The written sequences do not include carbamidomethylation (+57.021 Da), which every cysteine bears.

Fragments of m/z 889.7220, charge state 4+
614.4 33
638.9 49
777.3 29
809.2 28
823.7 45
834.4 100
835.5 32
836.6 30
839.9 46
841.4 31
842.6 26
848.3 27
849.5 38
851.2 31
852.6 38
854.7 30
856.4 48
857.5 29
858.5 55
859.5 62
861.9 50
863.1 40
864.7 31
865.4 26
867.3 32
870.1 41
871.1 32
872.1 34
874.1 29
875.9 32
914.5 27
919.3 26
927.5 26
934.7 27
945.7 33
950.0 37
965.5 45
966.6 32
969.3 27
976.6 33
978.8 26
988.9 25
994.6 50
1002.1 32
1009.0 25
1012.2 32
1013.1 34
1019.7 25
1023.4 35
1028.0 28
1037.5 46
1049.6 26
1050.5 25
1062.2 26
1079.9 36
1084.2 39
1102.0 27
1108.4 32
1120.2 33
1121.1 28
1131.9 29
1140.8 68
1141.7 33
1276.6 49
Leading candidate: SFSTVPYIVGINKQEFGWIIPTLMGYPLAEGK
Estimated confidence: good
Formula: C169H255N37O45S; Calculated mass: 3554.8524 Da; Explained intensity: 23%; Bond coverage: 9 of 31; Organism: Mus musculus; Order taken from the database: S1-V9, G10-G17, P21-L23, P27-K32
Peak labels: y8 = 834.4 | b20 2+ = 1140.8 | b9 = 994.6 | y12 = 1276.6 | y9 = 965.5 | b19 2+ = 1084.2 | y6 = 614.4 | y8 13C = 835.5 | y9 13C = 966.6 | y7 = 777.3 | b18 2+ = 1028.0 | b17 2+ = 934.7

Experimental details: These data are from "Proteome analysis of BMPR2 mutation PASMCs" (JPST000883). This one is from Mus musculus. The sample: material: pulmonary artery smooth muscle cells; treatment: hypoxia. Digest: trypsin. The peptides were measured on Orbitrap Fusion ETD. Expect fragment mass errors of up to 0.5 m/z.